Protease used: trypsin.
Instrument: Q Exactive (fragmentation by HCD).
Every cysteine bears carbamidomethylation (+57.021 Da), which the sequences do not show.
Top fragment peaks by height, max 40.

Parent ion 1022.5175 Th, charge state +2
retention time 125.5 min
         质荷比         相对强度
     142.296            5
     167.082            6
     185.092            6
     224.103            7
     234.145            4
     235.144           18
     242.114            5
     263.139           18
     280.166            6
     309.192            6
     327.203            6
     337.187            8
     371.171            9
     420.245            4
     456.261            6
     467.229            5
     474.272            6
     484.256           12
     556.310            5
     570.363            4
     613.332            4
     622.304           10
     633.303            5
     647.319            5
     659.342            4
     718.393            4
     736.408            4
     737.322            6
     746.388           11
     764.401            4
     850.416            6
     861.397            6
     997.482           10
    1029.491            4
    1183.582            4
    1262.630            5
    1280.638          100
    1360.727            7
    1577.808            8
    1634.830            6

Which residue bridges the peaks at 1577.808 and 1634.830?
That is a gap of 57.022, so it matches glycine (G) (residue mass 57.021).

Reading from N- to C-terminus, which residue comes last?
K, that is, lysine.

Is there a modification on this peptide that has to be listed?
No, nothing to report.

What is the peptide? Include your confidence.
VYFGPSIPSVFLDSDSVSK (0.99)

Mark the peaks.
167.082 internal PS-H2O | 185.092 internal PS | 224.103 internal GPS-H2O | 234.145 y2 | 235.144 a2 | 242.114 internal GPS | 263.139 b2 | 420.245 y4 | 467.229 b4 | 622.304 y6 | 633.303 b6-H2O | 659.342 internal PSVFLD | 736.408 a7 | 746.388 b7-H2O | 764.401 b7 | 850.416 y8 | 997.482 y9 | 1183.582 y11 | 1262.630 y12-H2O | 1280.638 y12 | 1577.808 y15 | 1634.830 y16

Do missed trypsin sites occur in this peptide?
There are none.

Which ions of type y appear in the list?
y2, y4, y6, y8, y9, y11, y12, y15 and y16.